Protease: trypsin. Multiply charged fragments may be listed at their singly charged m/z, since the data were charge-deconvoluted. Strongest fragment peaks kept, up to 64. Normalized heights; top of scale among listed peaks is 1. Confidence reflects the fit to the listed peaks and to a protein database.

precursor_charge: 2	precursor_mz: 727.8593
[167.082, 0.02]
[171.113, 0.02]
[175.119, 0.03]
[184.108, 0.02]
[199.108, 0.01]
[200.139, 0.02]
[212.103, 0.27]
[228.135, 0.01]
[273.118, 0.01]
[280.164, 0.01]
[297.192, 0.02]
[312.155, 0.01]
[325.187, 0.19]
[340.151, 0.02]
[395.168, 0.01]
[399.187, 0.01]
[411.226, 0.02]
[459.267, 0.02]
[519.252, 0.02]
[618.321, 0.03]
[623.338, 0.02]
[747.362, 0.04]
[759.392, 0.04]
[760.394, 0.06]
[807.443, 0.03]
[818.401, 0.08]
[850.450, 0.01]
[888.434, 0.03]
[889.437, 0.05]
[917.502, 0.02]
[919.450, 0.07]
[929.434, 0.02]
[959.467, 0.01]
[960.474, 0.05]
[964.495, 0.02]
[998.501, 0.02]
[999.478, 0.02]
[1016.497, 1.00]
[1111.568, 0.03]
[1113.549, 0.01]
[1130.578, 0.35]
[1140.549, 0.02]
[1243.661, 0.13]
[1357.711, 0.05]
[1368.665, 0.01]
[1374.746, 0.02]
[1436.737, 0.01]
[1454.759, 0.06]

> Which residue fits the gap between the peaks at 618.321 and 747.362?
The spacing comes out at 129.041. That corresponds to glutamate (E), residue mass 129.043.

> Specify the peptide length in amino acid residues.
The peptide has 13 residues.

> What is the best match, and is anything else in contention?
{"[Gln->pyro-Glu]-QDLVPTAEVDQTR": "secure"}

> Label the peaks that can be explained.
internal PT-CO	171.113
y1	175.119
internal PT	199.108
a3	312.155
b3	340.151
internal PTAE	399.187
y4	519.252
y5	618.321
y6	747.362
y7	818.401
y8	919.450
y9-H2O	998.501
y9-NH3	999.478
y9	1016.497

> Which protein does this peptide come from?
Activator of 90 kDa heat shock protein ATPase homolog 1 (LOC113505311, A0A7E5WT38, Trichoplusia ni), residues 308 to 320.

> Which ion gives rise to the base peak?
m/z 1016.497 is assigned as y9, that is, the last 9 residues (PTAEVDQTR), charge 1+.